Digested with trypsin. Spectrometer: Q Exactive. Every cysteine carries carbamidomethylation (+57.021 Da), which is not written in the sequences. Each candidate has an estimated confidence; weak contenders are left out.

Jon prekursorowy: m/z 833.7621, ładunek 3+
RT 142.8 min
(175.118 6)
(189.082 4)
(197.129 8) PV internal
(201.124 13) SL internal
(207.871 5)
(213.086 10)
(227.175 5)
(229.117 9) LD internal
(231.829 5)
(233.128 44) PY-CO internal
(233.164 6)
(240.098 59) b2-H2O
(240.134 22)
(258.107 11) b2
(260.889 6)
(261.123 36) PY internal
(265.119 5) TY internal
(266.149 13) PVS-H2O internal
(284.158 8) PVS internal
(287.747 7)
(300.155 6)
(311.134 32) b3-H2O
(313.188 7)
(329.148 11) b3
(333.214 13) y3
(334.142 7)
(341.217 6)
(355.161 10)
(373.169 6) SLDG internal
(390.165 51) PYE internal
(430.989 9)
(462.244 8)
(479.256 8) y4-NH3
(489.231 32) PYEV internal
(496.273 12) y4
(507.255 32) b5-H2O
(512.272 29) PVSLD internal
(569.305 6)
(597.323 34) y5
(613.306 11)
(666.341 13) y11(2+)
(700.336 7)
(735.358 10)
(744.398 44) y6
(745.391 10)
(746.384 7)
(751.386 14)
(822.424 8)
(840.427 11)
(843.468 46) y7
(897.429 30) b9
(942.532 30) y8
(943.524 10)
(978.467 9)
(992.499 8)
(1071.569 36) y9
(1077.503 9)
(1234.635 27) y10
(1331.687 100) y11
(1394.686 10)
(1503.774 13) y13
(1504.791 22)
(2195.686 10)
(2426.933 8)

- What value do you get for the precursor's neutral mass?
  2498.264 Da, calculated as (m/z − 1.00728) × 3.

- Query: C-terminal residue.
  K, that is, lysine.

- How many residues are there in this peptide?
  Length: 23 residues.

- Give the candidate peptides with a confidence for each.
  {"EQAPVSLDGVTAPYEVVFTYSVK": "99%"}